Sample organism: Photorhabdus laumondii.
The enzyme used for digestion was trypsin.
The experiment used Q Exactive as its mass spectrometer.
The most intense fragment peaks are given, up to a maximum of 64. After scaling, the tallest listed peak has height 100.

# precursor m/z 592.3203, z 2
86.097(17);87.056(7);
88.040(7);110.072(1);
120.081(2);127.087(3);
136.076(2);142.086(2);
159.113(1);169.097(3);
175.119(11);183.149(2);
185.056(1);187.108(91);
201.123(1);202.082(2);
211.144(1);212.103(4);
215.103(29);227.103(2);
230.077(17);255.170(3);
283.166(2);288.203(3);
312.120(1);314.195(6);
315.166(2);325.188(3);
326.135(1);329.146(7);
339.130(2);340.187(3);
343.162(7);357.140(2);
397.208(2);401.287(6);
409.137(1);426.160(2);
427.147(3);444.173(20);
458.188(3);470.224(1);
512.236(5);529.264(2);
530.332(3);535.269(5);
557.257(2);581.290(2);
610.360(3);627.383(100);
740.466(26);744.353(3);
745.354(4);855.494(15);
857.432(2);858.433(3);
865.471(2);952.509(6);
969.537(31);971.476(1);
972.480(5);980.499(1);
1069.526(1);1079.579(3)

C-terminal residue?
Arginine, written R.

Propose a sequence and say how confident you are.
DVNDLPELLR
Match probability: 99%

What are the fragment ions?
imm(L/I) 86.10, imm(N) 87.06, a1 88.04, y1 175.12, int LP-CO 183.15, a2 187.11, int ND-CO 202.08, int LP 211.14, b2 215.10, int PE 227.10, int ND 230.08, y2 288.20, b3-NH3 312.12, y5++ 314.20, b3 329.15, int LPE 340.19, int NDL 343.16, y3 401.29, b4-H2O 426.16, b4-NH3 427.15, b4 444.17, a5 529.26, y4 530.33, b5 557.26, y5-NH3 610.36, y5 627.38, y6 740.47, y7 855.49, y8-NH3 952.51, y8 969.54

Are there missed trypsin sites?
No, none.